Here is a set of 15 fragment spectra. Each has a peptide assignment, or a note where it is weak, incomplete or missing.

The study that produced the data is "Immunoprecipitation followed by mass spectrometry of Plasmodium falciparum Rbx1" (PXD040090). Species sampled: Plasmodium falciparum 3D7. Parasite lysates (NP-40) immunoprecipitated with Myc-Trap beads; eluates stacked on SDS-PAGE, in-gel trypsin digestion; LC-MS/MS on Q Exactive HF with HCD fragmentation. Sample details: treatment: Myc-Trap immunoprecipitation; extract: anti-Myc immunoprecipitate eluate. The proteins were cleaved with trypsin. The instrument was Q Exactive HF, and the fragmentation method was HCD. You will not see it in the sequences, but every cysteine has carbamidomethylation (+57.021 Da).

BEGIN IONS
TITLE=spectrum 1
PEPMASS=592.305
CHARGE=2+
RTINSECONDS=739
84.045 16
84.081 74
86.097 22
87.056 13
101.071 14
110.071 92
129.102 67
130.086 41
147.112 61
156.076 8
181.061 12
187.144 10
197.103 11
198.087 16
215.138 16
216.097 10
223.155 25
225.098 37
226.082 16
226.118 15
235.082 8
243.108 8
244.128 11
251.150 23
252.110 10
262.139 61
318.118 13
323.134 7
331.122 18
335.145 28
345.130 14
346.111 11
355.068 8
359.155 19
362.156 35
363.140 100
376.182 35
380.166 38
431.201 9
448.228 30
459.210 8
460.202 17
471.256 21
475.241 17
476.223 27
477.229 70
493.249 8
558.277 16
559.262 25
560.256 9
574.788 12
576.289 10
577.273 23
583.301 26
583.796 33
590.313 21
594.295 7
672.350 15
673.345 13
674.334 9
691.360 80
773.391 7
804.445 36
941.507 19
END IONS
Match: QNHITITNDK
Match probability: 99%
Other candidates: none found
Cleavages seen: 8 of 9
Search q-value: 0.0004
Annotated peaks: 84.045: imm Q-17 | 84.081: imm K-17 | 86.097: imm L/I | 87.056: imm N | 101.071: a(1) | 110.071: imm H | 129.102: y(1)-18 | 130.086: y(1)-17 | 147.112: y(1) | 187.144: int. IT-28 | 198.087: int. TN-18 | 215.138: int. IT | 216.097: int. TN | 223.155: int. HI-28 | 225.098: b(2)-18 | 226.082: b(2)-17 | 243.108: b(2) | 244.128: y(2)-18 | 251.150: int. HI | 252.110: int. NH | 262.139: y(2) | 331.122: int. TND | 359.155: y(3)-17 | 362.156: b(3)-18 | 363.140: b(3)-17 | 376.182: y(3) | 380.166: b(3) | 460.202: y(4)-17 | 471.256: y(8)^2+ | 475.241: b(4)-18 | 476.223: b(4)-17 | 477.229: y(4) | 493.249: b(4) | 576.289: b(5)-18 | 577.273: b(5)-17 | 583.301: precursor-18^2+ | 583.796: precursor-17^2+ | 590.313: y(5) | 594.295: b(5) | 673.345: y(6)-18 | 674.334: y(6)-17 | 691.360: y(6) | 804.445: y(7) | 941.507: y(8)

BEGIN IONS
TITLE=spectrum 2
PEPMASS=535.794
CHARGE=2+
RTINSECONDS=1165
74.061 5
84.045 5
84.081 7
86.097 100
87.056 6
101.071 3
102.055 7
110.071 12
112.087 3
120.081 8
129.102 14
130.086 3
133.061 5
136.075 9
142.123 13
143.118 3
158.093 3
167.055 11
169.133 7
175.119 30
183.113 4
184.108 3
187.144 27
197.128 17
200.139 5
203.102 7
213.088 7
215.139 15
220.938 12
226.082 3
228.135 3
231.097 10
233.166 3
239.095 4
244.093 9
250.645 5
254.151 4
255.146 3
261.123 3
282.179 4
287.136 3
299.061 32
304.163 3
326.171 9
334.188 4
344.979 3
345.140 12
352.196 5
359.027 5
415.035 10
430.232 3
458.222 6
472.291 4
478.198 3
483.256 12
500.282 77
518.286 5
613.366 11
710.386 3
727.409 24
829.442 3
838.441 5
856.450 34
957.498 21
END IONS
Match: ITENIPVER
Match probability: 99%
Other candidates: none found
Cleavages seen: 7 of 8
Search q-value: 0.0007
Annotated peaks: 74.061: imm T | 84.045: imm E-18 | 86.097: imm L/I | 87.056: imm N | 102.055: imm E | 112.087: imm R-17 | 158.093: y(1)-17 | 175.119: y(1) | 187.144: a(2) | 197.128: b(2)-18 | 200.139: int. NI-28 | 203.102: int. TE-28 | 213.088: int. TE-18 | 215.139: b(2) | 226.082: int. EN-18 | 228.135: int. NI | 231.097: int. TE | 244.093: int. EN | 250.645: y(4)^2+ | 287.136: y(2)-17 | 304.163: y(2) | 326.171: b(3)-18 | 345.140: int. TEN | 430.232: a(4) | 458.222: b(4) | 483.256: y(4)-17 | 500.282: y(4) | 613.366: y(5) | 710.386: y(6)-17 | 727.409: y(6) | 838.441: y(7)-18 | 856.450: y(7) | 957.498: y(8)

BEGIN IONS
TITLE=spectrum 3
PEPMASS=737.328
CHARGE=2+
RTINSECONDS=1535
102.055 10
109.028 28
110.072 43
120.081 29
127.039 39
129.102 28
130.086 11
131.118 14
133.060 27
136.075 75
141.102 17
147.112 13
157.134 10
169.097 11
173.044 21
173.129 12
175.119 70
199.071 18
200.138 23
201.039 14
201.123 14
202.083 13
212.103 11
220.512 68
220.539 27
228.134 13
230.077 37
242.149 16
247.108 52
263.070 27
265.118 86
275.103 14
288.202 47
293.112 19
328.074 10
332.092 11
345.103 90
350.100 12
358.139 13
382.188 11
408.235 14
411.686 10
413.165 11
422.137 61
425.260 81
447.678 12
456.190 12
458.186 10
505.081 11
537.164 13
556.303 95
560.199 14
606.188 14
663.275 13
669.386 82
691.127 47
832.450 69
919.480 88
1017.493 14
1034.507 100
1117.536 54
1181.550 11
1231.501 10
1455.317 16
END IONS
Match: EYM[+15.9949]DSYLMHLR
Match probability: 99%
Other candidates: none found
Cleavages seen: 9 of 10
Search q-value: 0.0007
Annotated peaks: 102.055: a(1) | 110.072: imm H | 136.075: imm Y | 175.119: y(1) | 263.070: int. M[+15.9949]D | 265.118: a(2) | 275.103: b(2)-18 | 288.202: y(2) | 293.112: b(2) | 332.092: int. M[+15.9949]DS-18 | 350.100: int. M[+15.9949]DS | 382.188: int. LMH | 408.235: y(3)-17 | 422.137: b(3)-18 | 425.260: y(3) | 537.164: b(4)-18 | 556.303: y(4) | 669.386: y(5) | 832.450: y(6) | 919.480: y(7) | 1034.507: y(8) | 1181.550: y(9)

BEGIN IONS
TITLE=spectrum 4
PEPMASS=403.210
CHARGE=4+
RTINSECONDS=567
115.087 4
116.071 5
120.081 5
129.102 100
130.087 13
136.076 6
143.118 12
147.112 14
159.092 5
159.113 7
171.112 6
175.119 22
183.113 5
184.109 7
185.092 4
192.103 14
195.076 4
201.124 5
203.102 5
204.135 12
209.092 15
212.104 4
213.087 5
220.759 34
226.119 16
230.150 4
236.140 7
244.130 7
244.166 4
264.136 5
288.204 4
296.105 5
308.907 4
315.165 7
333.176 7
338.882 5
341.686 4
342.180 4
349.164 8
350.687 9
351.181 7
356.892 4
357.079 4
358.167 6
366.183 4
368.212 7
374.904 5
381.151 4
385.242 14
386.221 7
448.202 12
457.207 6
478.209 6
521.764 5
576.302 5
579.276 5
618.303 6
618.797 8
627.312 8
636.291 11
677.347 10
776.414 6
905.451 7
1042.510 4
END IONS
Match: IDKPNHEVTKDEGK
Match probability: 99%
Other candidates: none found
Cleavages seen: 10 of 13
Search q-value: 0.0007
Annotated peaks: 129.102: y(1)-18 | 130.087: y(1)-17 | 147.112: y(1) | 201.124: a(2) | 204.135: y(2) | 315.165: y(3)-18 | 333.176: y(3) | 349.164: int. PNH | 381.151: int. NHE | 448.202: y(4) | 521.764: y(9)^2+ | 576.302: y(5) | 618.303: y(11)-18^2+ | 618.797: y(11)-17^2+ | 627.312: y(11)^2+ | 677.347: y(6) | 776.414: y(7) | 905.451: y(8) | 1042.510: y(9)

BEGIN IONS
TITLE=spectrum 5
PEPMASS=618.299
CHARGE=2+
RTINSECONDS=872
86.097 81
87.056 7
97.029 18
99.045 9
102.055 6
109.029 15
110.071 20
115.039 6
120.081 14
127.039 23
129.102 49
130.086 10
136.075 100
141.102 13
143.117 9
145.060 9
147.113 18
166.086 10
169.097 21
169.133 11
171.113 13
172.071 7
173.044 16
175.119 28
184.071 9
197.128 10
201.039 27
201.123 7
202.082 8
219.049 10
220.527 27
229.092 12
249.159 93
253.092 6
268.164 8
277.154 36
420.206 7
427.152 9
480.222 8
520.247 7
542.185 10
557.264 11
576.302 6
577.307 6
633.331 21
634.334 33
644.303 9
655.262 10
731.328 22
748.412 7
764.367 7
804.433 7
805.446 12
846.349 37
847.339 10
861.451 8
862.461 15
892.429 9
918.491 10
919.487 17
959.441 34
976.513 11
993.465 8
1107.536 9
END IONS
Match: LYIDSSHDSAK
Match probability: 99%
Other candidates: none found
Cleavages seen: 7 of 10
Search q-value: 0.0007
Annotated peaks: 86.097: imm L/I | 110.071: imm H | 129.102: y(1)-18 | 130.086: y(1)-17 | 136.075: imm Y | 147.113: y(1) | 201.123: y(2)-17 | 249.159: a(2) | 253.092: int. HD | 277.154: b(2) | 420.206: y(4) | 427.152: int. DSSH | 480.222: y(9)^2+ | 557.264: y(5) | 644.303: y(6) | 731.328: y(7) | 846.349: y(8) | 959.441: y(9)

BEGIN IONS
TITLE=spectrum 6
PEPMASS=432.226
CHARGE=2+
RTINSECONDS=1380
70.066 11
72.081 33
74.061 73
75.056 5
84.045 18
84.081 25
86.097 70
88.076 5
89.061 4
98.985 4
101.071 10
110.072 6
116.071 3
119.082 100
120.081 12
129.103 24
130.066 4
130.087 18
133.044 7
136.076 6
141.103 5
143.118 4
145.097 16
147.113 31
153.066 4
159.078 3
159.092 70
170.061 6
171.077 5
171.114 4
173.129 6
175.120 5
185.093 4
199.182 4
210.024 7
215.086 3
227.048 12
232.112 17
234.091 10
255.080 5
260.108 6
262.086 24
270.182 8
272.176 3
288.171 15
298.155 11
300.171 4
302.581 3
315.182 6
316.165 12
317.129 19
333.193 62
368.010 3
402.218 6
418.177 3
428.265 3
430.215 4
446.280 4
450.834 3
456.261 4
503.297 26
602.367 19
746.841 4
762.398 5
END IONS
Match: TCVGIWK
Match probability: 99%
Other candidates: none found
Cleavages seen: 6 of 6
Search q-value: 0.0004
Annotated peaks: 72.081: imm V | 74.061: a(1) | 84.081: imm K-17 | 86.097: imm L/I | 129.103: y(1)-18 | 130.087: y(1)-17 | 133.044: imm C(cam) | 143.118: int. GI-28 | 147.113: y(1) | 159.092: imm W | 171.114: int. GI | 232.112: int. CV-28 | 234.091: a(2) | 260.108: int. CV | 262.086: b(2) | 270.182: int. VGI | 272.176: int. IW-28 | 300.171: int. IW | 315.182: y(2)-18 | 316.165: y(2)-17 | 317.129: int. CVG | 333.193: y(2) | 418.177: b(4) | 428.265: y(3)-18 | 430.215: int. CVGI | 446.280: y(3) | 456.261: int. VGIW | 503.297: y(4) | 602.367: y(5) | 762.398: y(6)

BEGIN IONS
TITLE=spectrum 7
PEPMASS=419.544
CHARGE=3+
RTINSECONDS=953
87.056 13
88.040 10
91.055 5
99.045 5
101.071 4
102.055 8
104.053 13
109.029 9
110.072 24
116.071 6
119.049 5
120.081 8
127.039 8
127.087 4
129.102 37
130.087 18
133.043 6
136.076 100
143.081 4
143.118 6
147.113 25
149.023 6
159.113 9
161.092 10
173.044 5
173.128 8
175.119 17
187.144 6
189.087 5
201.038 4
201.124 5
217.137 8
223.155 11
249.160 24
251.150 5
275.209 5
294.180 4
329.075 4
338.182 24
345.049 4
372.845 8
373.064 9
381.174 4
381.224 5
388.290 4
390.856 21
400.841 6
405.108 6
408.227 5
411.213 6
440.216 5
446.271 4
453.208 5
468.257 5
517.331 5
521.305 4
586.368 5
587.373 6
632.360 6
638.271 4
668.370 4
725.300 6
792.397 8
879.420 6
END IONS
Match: YLTSCDELKK
Match probability: 99%
Other candidates: none found
Cleavages seen: 7 of 9
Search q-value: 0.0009
Annotated peaks: 88.040: imm D | 102.055: imm E | 129.102: y(1)-18 | 130.087: y(1)-17 | 133.043: imm C(cam) | 136.076: imm Y | 147.113: y(1) | 249.160: a(2) | 275.209: y(2) | 388.290: y(3) | 405.108: int. CDE | 440.216: y(7)^2+ | 517.331: y(4) | 632.360: y(5) | 792.397: y(6) | 879.420: y(7)

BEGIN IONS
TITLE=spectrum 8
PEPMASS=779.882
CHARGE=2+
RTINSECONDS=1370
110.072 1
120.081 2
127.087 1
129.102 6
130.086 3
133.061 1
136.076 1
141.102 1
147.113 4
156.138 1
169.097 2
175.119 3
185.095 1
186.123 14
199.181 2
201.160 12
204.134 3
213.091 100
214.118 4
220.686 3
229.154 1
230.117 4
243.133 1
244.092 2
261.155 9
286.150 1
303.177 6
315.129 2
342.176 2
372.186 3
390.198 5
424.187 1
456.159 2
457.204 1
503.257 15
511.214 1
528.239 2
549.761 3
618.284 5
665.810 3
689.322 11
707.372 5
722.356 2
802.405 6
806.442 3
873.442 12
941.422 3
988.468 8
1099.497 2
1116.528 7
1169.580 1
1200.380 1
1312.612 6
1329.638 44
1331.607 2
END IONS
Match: KTCIYDM[+15.9949]LKENK
Match probability: 90%
Other candidates: none found
Cleavages seen: 5 of 11
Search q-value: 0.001
Annotated peaks: 129.102: y(1)-18 | 130.086: y(1)-17 | 136.076: imm Y | 147.113: y(1) | 261.155: y(2) | 372.186: y(3)-18 | 390.198: y(3) | 503.257: b(4) | 1169.580: b(9) | 1312.612: y(10)-17 | 1329.638: y(10)

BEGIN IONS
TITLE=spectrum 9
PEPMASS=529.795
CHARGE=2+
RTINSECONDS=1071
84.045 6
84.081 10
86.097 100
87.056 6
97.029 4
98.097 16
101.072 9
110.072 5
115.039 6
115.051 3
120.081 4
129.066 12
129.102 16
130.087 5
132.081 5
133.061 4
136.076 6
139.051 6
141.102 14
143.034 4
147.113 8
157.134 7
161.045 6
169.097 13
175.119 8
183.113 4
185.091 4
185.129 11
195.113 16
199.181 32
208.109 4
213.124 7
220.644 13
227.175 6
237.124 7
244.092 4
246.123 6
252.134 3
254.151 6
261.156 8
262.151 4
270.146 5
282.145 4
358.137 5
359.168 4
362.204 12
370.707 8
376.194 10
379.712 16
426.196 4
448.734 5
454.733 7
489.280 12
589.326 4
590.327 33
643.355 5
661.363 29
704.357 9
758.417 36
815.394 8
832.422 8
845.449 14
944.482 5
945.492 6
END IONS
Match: LLQDNITNK
Match probability: 99%
Other candidates: none found
Cleavages seen: 7 of 8
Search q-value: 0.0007
Annotated peaks: 84.045: imm Q-17 | 84.081: imm K-17 | 86.097: imm L/I | 87.056: imm N | 101.072: imm Q | 129.102: y(1)-18 | 130.087: y(1)-17 | 147.113: y(1) | 199.181: a(2) | 227.175: b(2) | 261.156: y(2) | 358.137: int. QDN | 362.204: y(3) | 589.326: y(5) | 704.357: y(6) | 815.394: y(7)-17 | 832.422: y(7) | 945.492: y(8)

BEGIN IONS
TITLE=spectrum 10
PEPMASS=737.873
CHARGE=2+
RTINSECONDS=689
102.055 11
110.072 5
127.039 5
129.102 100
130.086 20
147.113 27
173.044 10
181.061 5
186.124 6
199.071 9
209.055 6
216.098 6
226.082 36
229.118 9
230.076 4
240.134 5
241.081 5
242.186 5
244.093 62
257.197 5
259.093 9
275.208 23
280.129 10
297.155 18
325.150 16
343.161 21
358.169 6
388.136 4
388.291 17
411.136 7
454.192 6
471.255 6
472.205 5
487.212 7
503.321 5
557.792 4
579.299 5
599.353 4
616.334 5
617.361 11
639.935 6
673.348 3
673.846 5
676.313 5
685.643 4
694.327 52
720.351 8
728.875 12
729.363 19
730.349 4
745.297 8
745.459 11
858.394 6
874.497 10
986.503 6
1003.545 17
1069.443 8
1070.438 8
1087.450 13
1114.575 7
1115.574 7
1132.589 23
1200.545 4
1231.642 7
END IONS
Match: ENVEEEKNDIKK
Match probability: 99%
Other candidates: none found
Cleavages seen: 11 of 11
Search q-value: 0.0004
Annotated peaks: 102.055: a(1) | 129.102: y(1)-18 | 130.086: y(1)-17 | 147.113: y(1) | 216.098: a(2) | 226.082: b(2)-18 | 229.118: int. VE | 230.076: int. ND | 241.081: int. EE-18 | 242.186: int. IK | 244.093: b(2) | 257.197: y(2)-18 | 259.093: int. EE | 275.208: y(2) | 325.150: b(3)-18 | 343.161: b(3) | 388.136: int. EEE | 388.291: y(3) | 454.192: b(4)-18 | 471.255: int. KNDI | 472.205: b(4) | 487.212: int. EKND | 503.321: y(4) | 557.792: y(9)-18^2+ | 599.353: y(5)-18 | 616.334: y(10)^2+ | 617.361: y(5) | 673.348: y(11)^2+ | 673.846: y(11)^2+ iso1 | 728.875: precursor-18^2+ | 729.363: precursor-17^2+ | 745.459: y(6) | 858.394: b(7) | 874.497: y(7) | 986.503: y(8)-17 | 1003.545: y(8) | 1069.443: b(9)-18 | 1070.438: b(9)-17 | 1087.450: b(9) | 1114.575: y(9)-18 | 1115.574: y(9)-17 | 1132.589: y(9) | 1200.545: b(10) | 1231.642: y(10)

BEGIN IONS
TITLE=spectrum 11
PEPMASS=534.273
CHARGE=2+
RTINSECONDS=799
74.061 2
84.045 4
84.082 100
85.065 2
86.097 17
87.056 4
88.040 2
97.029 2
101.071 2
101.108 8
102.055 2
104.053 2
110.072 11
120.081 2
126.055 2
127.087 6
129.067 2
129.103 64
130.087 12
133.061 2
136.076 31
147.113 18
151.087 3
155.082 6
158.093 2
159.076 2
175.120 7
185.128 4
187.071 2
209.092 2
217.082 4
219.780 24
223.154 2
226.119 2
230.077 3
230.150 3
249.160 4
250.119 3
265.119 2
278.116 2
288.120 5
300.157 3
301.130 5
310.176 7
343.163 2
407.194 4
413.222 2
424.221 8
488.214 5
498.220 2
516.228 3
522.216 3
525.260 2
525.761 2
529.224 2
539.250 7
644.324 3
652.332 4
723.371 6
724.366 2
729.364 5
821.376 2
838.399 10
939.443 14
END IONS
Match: KTDALDNYK
Match probability: 99%
Other candidates: none found
Cleavages seen: 8 of 8
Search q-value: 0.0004
Annotated peaks: 74.061: imm T | 84.082: imm K-17 | 86.097: imm L/I | 87.056: imm N | 88.040: imm D | 101.108: a(1) | 129.103: y(1)-18 | 130.087: y(1)-17 | 136.076: imm Y | 147.113: y(1) | 230.150: b(2) | 288.120: int. TDA | 300.157: int. DAL | 310.176: y(2) | 343.163: int. LDN | 407.194: y(3)-17 | 424.221: y(3) | 522.216: y(4)-17 | 525.761: precursor-17^2+ | 539.250: y(4) | 644.324: b(6) | 652.332: y(5) | 723.371: y(6) | 821.376: y(7)-17 | 838.399: y(7) | 939.443: y(8)

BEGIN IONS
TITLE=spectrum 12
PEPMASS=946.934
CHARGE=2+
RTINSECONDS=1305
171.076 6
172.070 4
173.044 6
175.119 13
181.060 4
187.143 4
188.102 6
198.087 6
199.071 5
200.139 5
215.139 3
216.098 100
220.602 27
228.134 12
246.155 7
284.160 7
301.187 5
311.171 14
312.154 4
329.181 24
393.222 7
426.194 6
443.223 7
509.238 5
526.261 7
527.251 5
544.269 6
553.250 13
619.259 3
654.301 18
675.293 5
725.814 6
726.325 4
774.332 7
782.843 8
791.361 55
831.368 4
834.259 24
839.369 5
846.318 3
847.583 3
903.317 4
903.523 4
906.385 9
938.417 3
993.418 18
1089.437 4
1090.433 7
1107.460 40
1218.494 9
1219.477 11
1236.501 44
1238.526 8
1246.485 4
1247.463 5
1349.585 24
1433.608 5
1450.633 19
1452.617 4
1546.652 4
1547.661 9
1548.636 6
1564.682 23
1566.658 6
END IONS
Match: TNINTLENSDHTCFAR
Match probability: 99%
Other candidates: none found
Cleavages seen: 14 of 15
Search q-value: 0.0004
Annotated peaks: 175.119: y(1) | 187.143: int. TL-28 | 188.102: a(2) | 198.087: b(2)-18 | 199.071: b(2)-17 | 200.139: int. NI-28 | 215.139: int. TL | 216.098: b(2) | 228.134: int. NI | 246.155: y(2) | 301.187: a(3) | 311.171: b(3)-18 | 312.154: b(3)-17 | 329.181: b(3) | 393.222: y(3) | 426.194: b(4)-17 | 443.223: b(4) | 526.261: b(5)-18 | 544.269: b(5) | 553.250: y(4) | 654.301: y(5) | 675.293: y(11)^2+ | 725.814: y(12)^2+ | 774.332: y(6)-17 | 782.843: y(13)^2+ | 791.361: y(6) | 906.385: y(7) | 938.417: precursor-17^2+ | 993.418: y(8) | 1090.433: y(9)-17 | 1107.460: y(9) | 1218.494: y(10)-18 | 1219.477: y(10)-17 | 1236.501: y(10) | 1349.585: y(11) | 1433.608: y(12)-17 | 1450.633: y(12) | 1546.652: y(13)-18 | 1547.661: y(13)-17 | 1564.682: y(13)

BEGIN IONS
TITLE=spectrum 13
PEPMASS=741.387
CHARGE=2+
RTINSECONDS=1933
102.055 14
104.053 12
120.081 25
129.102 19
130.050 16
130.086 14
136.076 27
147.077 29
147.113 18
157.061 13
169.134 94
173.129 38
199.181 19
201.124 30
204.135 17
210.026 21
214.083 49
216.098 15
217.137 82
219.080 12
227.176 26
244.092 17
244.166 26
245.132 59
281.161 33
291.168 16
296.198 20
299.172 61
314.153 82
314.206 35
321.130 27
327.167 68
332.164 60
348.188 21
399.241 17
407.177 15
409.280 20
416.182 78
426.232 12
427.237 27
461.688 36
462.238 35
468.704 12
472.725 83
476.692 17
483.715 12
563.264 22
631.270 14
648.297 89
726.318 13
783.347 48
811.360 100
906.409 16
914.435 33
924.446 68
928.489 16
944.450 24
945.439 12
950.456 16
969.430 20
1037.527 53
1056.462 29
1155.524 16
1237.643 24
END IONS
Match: LMSILLYGENGSGK
Match probability: 99%
Other candidates: none found
Cleavages seen: 10 of 13
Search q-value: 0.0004
Annotated peaks: 102.055: imm E | 104.053: imm M | 129.102: y(1)-18 | 130.086: y(1)-17 | 136.076: imm Y | 147.113: y(1) | 204.135: y(2) | 217.137: a(2) | 245.132: b(2) | 291.168: y(3) | 296.198: int. SIL-18 | 314.153: b(3)-18 | 314.206: int. SIL | 332.164: b(3) | 348.188: y(4) | 427.237: b(4)-18 | 631.270: y(7)-17 | 648.297: y(7) | 811.360: y(8) | 924.446: y(9) | 1037.527: y(10) | 1237.643: y(12)

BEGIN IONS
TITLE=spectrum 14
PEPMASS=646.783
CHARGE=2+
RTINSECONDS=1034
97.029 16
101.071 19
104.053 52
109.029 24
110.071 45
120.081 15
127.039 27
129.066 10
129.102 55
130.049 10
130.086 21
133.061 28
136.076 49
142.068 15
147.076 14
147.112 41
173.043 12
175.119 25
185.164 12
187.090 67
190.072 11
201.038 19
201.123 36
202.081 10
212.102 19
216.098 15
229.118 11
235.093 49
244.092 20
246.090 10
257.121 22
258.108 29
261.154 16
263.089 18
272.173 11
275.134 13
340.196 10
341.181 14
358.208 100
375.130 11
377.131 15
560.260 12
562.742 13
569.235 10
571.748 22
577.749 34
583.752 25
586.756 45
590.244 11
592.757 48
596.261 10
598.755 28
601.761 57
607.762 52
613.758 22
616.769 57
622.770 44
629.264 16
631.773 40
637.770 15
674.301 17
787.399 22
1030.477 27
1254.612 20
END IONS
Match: MMNELNSDPNK
Match probability: 99%
Other candidates: none found
Cleavages seen: 8 of 10
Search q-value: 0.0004
Annotated peaks: 104.053: imm M | 129.102: y(1)-18 | 130.086: y(1)-17 | 147.112: y(1) | 235.093: a(2) | 261.154: y(2) | 263.089: b(2) | 340.196: y(3)-18 | 341.181: y(3)-17 | 358.208: y(3) | 375.130: int. MNE | 377.131: b(3) | 560.260: y(5) | 637.770: precursor-18^2+ | 674.301: y(6) | 787.399: y(7) | 1030.477: y(9)

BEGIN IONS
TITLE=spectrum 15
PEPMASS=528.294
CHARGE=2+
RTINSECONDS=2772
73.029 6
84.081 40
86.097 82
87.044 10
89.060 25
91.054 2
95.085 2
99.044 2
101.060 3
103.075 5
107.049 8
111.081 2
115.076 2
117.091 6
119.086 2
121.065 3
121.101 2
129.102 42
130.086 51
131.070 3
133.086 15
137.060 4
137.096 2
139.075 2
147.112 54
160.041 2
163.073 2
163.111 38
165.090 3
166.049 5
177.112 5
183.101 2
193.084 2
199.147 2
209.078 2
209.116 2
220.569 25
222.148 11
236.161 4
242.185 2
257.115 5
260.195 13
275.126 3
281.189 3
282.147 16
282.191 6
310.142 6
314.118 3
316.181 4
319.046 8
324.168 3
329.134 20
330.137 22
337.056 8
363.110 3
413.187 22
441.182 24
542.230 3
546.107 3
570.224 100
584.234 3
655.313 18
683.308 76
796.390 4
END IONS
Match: no confident match